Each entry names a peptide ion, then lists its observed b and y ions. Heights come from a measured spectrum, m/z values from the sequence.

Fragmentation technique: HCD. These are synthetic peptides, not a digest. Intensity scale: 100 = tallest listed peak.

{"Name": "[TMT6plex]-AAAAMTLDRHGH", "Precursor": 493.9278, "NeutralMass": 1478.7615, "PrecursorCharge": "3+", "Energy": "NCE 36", "ions": {"514.319": [100.0, "b4"], "156.077": [57.0, "y1"], "443.282": [56.0, "b3"], "645.359": [31.0, "b5"], "621.285": [27.0, "y5"], "662.853": [27.0, "b11^2+"], "734.369": [24.0, "y6"], "565.813": [23.0, "b9^2+"], "835.417": [23.0, "y7"], "213.098": [18.0, "y2"], "372.244": [17.0, "b2"], "746.407": [12.0, "b6"], "253.633": [10.0, "y4^2+"], "506.258": [10.0, "y4"], "301.207": [9.0, "b1"], "634.343": [9.0, "b10^2+"], "350.157": [7.0, "y3"], "367.688": [7.0, "y6^2+"], "974.518": [7.0, "b8"], "418.212": [6.0, "y7^2+"], "966.457": [5.0, "y8"], "483.732": [4.0, "y8^2+"], "311.146": [3.0, "y5^2+"], "859.491": [2.0, "b7"], "1037.495": [2.0, "y9"]}}

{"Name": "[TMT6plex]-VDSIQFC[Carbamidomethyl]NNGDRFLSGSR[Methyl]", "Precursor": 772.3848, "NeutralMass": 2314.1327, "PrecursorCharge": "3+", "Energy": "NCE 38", "ions": {"772.357": [100.0, "y13^2+"], "418.741": [14.0, "y7^2+"], "644.382": [13.0, "b4"], "189.135": [12.0, "y1"], "936.445": [11.0, "y16^2+"], "444.266": [10.0, "b2"], "531.298": [10.0, "b3"], "836.474": [7.0, "y7"], "329.239": [6.0, "b1"], "680.373": [5.0, "y6"], "993.958": [5.0, "y17^2+"], "420.220": [4.0, "y4"], "504.765": [4.0, "y9^2+"], "533.304": [4.0, "y5"], "919.509": [4.0, "b6"], "892.928": [3.0, "y15^2+"], "1064.010": [3.0, "b17^2+"], "333.188": [2.0, "y3"], "618.808": [2.0, "y11^2+"], "948.467": [2.0, "b14^2+"], "1364.647": [2.0, "b10"], "476.254": [1.0, "y8^2+"], "561.786": [1.0, "y10^2+"], "698.823": [1.0, "y12^2+"], "1020.494": [1.0, "b16^2+"], "1193.582": [1.0, "b8"]}}

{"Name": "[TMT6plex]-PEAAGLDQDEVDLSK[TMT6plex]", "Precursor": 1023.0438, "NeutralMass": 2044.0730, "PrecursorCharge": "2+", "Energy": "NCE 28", "ions": {"576.392": [100.0, "y3"], "883.472": [66.7, "b7"], "456.266": [50.0, "b2"], "598.340": [50.0, "b4"], "376.276": [33.3, "y1"], "463.308": [33.3, "y2"], "527.303": [33.3, "b3"], "919.530": [33.3, "y6"], "1162.615": [33.3, "y8"], "691.419": [16.7, "y4"], "768.445": [16.7, "b6"], "1126.558": [16.7, "b9"], "1469.696": [16.7, "b12"]}}

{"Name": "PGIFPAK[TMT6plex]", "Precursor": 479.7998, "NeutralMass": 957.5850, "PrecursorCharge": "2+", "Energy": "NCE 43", "ions": {"155.081": [100.0, "b2"], "544.366": [45.0, "y3"], "376.276": [35.0, "y1"], "268.166": [27.0, "b3"], "447.313": [21.0, "y2"], "691.434": [7.0, "y4"], "415.234": [1.0, "b4"]}}

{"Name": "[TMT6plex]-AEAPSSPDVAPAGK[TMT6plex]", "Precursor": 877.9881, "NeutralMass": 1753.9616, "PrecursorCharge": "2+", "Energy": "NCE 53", "ions": {"430.250": [100.0, "b2"], "301.207": [79.0, "b1"], "501.287": [27.0, "b3"], "433.297": [14.0, "y2"], "601.387": [14.0, "y4"], "376.276": [8.0, "y1"], "504.334": [6.0, "y3"], "598.340": [4.0, "b4"], "685.372": [4.0, "b5"], "672.424": [3.0, "y5"], "984.484": [3.0, "b8"], "772.404": [2.0, "b6"]}}

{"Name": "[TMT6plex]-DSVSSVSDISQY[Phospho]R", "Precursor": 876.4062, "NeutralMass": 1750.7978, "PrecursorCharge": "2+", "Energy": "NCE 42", "ions": {"175.119": [100.0, "y1"], "345.197": [85.0, "b1"], "746.323": [76.0, "y5"], "1006.489": [76.0, "b8"], "432.229": [73.0, "b2"], "705.362": [35.0, "b5"], "531.298": [30.0, "b3"], "418.149": [24.0, "y2"], "633.239": [24.0, "y4"], "618.330": [20.0, "b4"], "804.430": [16.0, "b6"], "1134.483": [13.0, "y9"], "891.462": [12.0, "b7"], "1407.615": [10.0, "y12"]}}

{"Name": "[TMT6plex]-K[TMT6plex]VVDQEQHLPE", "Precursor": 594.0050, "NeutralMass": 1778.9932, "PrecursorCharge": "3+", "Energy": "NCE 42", "ions": {"450.800": [100.0, "b4^2+"], "245.113": [84.0, "y2"], "579.350": [66.0, "b6^2+"], "514.829": [40.0, "b5^2+"], "643.379": [39.0, "b7^2+"], "393.286": [14.0, "b3^2+"], "900.592": [12.0, "b4"], "343.752": [11.0, "b2^2+"], "1157.693": [9.0, "b6"], "587.428": [8.0, "b1"], "294.218": [6.0, "b1^2+"], "686.497": [5.0, "b2"], "785.565": [4.0, "b3"], "1285.752": [4.0, "b7"], "148.060": [3.0, "y1"], "1028.651": [3.0, "b5"], "358.197": [2.0, "y3"], "711.909": [1.0, "b8^2+"]}}